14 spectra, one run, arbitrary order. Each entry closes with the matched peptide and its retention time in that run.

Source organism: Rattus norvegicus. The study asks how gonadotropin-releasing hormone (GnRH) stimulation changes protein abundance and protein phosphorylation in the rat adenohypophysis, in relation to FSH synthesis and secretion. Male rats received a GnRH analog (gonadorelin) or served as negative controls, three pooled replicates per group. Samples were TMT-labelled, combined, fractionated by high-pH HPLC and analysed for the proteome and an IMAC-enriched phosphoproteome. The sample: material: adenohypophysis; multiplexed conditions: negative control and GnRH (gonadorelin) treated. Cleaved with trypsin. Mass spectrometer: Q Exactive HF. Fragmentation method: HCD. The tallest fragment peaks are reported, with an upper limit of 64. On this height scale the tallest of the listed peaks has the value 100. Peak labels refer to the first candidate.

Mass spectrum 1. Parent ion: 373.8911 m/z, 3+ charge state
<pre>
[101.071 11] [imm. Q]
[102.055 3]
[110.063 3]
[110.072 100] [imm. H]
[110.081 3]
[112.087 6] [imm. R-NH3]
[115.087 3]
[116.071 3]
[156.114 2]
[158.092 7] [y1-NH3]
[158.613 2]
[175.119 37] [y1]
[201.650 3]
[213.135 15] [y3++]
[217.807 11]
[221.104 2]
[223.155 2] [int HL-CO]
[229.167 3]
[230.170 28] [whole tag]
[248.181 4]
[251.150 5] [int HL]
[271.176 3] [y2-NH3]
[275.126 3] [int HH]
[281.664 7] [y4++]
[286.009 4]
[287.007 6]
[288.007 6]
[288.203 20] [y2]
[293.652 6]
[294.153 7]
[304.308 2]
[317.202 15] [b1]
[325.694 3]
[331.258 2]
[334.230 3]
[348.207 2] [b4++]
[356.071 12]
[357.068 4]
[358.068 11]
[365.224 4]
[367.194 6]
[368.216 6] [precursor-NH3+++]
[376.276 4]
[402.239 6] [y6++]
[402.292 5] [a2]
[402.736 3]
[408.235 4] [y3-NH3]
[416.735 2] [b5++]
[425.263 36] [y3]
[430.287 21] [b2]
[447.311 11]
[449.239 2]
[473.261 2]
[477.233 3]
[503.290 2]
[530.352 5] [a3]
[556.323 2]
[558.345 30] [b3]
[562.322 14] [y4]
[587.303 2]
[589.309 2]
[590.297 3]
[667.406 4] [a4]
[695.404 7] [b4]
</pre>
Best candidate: (tmt)-SIQHHLR (confident)
Retention time: 8.1 min

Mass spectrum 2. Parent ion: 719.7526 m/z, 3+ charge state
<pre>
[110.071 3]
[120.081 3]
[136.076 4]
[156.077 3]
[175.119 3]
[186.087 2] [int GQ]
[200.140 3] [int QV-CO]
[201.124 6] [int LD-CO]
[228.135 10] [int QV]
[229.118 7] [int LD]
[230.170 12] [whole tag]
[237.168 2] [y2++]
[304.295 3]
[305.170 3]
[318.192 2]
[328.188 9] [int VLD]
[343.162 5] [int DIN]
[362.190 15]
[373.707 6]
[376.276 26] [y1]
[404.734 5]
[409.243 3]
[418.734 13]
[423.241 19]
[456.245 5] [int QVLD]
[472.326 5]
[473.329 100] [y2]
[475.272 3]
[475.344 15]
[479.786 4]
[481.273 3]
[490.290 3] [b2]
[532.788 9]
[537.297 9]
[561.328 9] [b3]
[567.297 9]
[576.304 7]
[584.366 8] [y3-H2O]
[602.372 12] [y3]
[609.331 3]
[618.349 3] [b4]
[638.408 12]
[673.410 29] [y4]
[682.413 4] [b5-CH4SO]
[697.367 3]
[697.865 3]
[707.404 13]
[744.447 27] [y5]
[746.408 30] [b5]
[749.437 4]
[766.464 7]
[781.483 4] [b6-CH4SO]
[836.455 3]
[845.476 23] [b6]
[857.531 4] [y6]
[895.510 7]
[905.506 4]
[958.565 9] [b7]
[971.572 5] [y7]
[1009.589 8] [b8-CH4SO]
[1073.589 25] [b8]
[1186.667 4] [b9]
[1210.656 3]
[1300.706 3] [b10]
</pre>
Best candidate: (tmt)-M(ox)IAGQVLDINLAAEPK(tmt) (confident)
Another precursor seems to contribute: (tmt)-NHQNLLDSLEQYVK(tmt) (3+), giving y2 475.344, b2 481.273, b3 609.331, y3 638.408, y4 766.464, b5 836.455, y5 895.510, y8 1210.656
Retention time: 47.7 min

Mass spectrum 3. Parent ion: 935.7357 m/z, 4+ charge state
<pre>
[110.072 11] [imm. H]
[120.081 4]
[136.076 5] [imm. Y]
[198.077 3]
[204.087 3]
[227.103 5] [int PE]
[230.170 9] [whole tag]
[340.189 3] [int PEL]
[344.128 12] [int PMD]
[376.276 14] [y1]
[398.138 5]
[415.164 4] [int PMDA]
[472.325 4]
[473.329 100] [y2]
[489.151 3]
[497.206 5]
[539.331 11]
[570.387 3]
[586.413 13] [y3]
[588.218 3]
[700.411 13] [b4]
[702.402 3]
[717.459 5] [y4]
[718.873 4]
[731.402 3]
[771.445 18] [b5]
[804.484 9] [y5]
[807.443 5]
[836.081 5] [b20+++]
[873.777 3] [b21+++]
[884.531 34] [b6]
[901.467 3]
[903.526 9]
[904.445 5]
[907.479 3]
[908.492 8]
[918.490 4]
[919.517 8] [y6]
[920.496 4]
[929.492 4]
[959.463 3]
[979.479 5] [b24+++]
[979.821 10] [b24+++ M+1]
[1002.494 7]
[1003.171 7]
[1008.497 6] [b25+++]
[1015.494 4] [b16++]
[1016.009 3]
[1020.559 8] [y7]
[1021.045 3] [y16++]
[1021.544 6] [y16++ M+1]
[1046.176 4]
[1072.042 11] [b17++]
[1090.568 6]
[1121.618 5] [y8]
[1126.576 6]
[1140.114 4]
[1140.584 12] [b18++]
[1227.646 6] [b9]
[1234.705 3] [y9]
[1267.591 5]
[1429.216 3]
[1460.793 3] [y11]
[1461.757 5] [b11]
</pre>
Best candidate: (tmt)-ELLDALPMDAYTHGC(cam)ILHPELTTDSMIPK(tmt) (confident)
Retention time: 50.1 min

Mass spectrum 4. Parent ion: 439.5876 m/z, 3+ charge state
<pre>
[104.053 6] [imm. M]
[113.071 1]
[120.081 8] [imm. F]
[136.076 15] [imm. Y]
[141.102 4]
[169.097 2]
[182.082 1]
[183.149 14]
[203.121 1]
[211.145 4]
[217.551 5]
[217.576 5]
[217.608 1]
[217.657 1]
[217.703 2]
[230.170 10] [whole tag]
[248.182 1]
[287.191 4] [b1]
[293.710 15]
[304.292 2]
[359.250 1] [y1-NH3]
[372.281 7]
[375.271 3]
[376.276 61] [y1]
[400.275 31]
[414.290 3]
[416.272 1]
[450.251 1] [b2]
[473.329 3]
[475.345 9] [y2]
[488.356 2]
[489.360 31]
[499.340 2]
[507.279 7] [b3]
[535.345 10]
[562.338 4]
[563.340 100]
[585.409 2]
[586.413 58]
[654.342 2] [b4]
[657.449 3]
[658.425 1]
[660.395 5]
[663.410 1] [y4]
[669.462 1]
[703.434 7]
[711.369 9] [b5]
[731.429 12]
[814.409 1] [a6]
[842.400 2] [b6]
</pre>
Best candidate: (tmt)-GYGFGMVK(tmt) (confident)
Retention time: 40.6 min

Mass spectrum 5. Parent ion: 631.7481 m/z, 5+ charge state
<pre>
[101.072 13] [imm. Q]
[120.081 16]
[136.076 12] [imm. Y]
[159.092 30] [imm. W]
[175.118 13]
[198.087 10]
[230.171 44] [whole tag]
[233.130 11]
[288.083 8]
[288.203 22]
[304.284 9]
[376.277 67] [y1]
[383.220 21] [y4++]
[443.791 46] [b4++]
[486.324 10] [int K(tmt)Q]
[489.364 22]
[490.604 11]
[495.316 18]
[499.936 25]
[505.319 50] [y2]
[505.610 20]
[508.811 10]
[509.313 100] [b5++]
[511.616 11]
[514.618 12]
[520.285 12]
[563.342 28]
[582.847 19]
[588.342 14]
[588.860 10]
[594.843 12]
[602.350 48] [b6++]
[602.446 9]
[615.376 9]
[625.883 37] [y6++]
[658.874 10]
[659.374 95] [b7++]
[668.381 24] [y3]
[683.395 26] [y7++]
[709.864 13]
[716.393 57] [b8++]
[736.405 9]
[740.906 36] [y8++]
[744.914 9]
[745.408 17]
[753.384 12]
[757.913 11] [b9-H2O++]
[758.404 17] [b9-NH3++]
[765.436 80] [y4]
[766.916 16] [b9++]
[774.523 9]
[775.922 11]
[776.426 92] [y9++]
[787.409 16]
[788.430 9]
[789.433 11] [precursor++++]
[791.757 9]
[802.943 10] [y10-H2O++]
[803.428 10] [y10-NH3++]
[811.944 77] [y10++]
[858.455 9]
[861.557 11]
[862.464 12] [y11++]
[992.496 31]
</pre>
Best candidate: (tmt)-K(tmt)LGEMWNNTAADDK(tmt)QPYEK(tmt) (confident)
Retention time: 38.0 min

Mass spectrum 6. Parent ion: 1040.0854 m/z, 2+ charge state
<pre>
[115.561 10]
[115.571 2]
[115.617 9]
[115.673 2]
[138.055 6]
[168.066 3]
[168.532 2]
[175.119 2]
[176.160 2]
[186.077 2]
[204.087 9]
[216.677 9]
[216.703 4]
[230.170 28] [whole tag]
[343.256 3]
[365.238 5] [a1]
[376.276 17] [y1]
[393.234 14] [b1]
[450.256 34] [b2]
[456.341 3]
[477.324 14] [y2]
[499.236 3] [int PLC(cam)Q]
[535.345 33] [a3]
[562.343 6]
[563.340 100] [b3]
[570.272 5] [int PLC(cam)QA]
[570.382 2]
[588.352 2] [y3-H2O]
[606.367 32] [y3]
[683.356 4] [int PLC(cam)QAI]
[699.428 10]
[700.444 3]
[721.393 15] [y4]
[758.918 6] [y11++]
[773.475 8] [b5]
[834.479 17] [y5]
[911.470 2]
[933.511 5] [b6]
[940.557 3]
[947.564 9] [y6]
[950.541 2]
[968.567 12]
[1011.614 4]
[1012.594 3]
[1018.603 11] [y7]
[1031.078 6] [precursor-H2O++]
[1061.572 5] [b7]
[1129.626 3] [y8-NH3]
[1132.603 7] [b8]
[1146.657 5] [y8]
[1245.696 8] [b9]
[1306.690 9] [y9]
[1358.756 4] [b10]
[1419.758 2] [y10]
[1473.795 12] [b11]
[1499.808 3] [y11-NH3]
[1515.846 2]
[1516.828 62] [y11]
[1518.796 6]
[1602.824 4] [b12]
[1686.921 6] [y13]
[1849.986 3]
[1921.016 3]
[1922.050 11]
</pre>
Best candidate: (tmt)-YGIPLC(cam)QAILDETK(tmt) (confident)
Retention time: 49.1 min

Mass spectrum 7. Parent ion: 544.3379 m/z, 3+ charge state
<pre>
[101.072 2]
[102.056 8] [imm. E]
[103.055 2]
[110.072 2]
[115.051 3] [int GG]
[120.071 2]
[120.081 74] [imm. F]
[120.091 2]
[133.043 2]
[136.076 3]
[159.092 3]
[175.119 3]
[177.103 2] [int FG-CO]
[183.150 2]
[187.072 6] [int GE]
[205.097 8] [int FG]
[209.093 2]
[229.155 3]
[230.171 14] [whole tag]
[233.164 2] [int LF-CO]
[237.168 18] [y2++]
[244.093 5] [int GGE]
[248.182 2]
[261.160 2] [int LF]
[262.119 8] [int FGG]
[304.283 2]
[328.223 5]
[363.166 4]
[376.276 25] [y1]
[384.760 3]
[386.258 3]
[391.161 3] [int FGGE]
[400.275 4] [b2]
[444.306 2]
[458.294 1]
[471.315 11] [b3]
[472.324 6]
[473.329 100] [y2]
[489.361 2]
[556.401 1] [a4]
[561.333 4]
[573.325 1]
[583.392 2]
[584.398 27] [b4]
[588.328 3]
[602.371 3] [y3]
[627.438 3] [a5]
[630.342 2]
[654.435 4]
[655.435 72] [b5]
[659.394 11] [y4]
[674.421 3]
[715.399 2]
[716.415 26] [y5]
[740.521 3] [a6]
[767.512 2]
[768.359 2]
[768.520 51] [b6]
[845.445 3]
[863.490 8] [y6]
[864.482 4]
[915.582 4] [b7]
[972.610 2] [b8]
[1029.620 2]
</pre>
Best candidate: (tmt)-GLALALFGGEPK(tmt) (confident)
Retention time: 50.4 min

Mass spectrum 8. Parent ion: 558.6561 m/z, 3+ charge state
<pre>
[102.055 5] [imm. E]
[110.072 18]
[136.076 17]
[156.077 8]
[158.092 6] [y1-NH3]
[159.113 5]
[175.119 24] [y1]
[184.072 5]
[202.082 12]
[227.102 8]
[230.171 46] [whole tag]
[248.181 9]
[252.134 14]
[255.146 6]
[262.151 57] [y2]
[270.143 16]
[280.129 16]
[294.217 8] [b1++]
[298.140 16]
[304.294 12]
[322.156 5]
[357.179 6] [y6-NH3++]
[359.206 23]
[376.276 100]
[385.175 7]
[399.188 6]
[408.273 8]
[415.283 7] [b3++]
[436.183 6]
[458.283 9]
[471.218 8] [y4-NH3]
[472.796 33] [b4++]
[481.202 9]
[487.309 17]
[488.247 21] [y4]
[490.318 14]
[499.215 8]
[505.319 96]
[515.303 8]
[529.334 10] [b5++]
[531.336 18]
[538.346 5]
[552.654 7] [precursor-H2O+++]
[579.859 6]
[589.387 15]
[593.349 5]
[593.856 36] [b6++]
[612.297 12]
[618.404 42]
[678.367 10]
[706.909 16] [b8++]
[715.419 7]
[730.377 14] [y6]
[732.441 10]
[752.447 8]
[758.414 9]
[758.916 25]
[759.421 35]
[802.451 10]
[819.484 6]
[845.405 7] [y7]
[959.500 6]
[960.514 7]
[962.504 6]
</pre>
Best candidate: (tmt)-K(tmt)LEDLEPESR (confident)
Retention time: 27.7 min

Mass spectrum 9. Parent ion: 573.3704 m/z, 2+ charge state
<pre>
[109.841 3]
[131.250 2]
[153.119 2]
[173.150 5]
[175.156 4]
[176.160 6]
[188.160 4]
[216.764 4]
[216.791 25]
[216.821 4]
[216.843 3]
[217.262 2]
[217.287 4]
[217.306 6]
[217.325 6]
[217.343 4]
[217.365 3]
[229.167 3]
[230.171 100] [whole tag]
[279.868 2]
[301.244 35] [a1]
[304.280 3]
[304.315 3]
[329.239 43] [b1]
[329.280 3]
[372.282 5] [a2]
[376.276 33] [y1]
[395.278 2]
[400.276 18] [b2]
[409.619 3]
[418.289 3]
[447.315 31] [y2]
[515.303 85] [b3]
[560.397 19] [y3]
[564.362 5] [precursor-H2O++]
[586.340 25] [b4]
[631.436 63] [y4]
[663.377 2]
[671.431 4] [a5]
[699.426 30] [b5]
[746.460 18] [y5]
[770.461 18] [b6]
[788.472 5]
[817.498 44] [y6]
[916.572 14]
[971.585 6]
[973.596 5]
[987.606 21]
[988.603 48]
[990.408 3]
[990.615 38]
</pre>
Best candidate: (tmt)-VADALAK(tmt) (confident)
Retention time: 30.8 min

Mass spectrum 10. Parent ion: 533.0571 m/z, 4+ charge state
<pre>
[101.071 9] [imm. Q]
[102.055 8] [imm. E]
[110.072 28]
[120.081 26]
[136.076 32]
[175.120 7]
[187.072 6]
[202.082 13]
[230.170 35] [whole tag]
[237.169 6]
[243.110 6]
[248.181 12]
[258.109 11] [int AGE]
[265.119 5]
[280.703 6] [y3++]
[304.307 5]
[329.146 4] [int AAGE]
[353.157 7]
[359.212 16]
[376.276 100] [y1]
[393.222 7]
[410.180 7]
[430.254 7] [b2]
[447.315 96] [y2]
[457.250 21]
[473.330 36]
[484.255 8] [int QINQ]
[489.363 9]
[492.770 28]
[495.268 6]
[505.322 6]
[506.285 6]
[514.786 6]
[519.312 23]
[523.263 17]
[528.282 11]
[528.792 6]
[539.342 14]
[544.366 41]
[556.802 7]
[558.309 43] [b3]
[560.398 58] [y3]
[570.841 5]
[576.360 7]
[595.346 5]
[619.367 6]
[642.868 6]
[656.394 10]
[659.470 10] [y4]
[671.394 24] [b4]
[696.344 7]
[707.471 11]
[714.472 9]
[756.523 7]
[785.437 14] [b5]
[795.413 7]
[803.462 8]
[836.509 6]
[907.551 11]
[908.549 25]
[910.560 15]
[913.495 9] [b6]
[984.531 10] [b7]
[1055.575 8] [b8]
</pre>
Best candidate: (tmt)-AEQINQAAGEASAVLAK(tmt) (confident)
Retention time: 44.9 min

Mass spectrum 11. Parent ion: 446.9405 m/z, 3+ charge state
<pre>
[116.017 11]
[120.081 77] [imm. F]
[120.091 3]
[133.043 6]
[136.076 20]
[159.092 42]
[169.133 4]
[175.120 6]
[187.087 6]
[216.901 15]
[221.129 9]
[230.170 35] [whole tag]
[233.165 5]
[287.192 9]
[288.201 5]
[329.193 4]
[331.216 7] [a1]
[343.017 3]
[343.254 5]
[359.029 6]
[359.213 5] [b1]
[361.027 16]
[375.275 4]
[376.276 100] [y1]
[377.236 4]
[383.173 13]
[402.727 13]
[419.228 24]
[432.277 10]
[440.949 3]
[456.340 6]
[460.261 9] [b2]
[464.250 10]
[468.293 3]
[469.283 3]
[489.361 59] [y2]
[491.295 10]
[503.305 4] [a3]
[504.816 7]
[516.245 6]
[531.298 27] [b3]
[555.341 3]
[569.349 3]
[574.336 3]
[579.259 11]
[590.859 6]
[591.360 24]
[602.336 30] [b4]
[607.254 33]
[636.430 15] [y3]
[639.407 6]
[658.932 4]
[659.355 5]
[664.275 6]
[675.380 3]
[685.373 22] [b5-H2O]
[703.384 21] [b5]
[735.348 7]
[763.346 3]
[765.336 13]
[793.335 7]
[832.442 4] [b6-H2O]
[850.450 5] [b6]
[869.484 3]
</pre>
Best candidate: (tmt)-ETAATFLK(tmt) (confident)
Retention time: 37.7 min

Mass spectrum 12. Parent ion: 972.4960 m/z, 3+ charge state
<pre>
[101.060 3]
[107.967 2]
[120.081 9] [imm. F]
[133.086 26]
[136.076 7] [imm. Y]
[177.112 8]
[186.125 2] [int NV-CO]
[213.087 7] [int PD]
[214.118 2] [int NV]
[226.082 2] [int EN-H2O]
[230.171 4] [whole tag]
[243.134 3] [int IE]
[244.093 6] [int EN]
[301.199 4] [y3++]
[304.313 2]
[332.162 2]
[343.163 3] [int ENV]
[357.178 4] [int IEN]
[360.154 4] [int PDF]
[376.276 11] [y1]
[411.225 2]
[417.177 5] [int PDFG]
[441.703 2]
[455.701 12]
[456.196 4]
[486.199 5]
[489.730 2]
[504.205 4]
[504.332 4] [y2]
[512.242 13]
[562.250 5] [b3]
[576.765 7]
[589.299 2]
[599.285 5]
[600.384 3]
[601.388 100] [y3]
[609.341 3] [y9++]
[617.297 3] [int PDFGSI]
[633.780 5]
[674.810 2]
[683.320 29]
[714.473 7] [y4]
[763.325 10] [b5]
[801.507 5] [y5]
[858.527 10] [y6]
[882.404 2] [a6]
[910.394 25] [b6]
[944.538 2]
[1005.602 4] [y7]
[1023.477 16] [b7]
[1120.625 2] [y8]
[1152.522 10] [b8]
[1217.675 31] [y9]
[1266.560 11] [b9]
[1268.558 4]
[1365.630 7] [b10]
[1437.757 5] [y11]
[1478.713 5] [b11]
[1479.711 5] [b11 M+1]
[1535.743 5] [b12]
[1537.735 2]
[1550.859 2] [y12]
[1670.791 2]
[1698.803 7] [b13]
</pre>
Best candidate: (tmt)-GC(cam)DSNFIENVLGYPDFGSIPQK(tmt) (confident)
Retention time: 52.6 min

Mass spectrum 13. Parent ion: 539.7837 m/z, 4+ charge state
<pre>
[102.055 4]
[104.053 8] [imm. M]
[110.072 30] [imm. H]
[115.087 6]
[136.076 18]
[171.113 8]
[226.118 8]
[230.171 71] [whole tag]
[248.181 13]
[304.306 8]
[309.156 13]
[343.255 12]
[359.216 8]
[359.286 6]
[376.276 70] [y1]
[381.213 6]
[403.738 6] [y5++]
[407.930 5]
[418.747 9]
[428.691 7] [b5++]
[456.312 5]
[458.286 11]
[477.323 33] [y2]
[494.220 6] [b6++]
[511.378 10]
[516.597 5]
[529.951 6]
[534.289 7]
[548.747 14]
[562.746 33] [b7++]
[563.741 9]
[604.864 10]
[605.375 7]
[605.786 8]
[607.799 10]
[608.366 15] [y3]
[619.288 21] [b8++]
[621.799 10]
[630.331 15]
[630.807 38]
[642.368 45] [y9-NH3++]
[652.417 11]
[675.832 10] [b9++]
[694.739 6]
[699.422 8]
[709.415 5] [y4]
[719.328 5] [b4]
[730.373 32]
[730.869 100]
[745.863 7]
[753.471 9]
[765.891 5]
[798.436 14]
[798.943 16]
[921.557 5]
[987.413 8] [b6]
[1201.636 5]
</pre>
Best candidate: (tmt)-C(cam)VDDHMHLIPTMTK(tmt) (confident)
Retention time: 38.3 min

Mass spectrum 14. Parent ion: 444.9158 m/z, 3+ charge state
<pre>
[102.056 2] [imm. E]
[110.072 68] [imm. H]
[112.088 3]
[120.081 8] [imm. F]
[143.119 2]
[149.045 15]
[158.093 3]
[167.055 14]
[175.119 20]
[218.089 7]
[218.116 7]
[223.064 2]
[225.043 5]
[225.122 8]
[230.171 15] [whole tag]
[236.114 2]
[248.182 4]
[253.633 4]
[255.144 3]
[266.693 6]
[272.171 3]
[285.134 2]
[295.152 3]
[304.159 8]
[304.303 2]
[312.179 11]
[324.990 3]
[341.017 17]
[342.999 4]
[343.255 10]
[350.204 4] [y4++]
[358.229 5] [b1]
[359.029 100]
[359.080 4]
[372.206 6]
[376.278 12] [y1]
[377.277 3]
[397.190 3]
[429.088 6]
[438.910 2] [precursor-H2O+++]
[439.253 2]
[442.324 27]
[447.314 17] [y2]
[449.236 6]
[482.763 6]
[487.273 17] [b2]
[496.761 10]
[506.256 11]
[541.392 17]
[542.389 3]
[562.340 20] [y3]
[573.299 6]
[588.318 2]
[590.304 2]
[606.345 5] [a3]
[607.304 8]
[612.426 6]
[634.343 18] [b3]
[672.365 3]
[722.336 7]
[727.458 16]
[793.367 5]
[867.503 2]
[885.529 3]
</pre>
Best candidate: (tmt)-QEFHDAK(tmt) (confident)
Another precursor seems to contribute: (tmt)-LVVADTGHHR (3+), giving y1 175.119, y2 312.179, b2 442.324, y3 449.236, y4 506.256, b3 541.392, y5 607.304, b4 612.426, y6 722.336, b5 727.458, y7 793.367, b7 885.529
Retention time: 15.7 min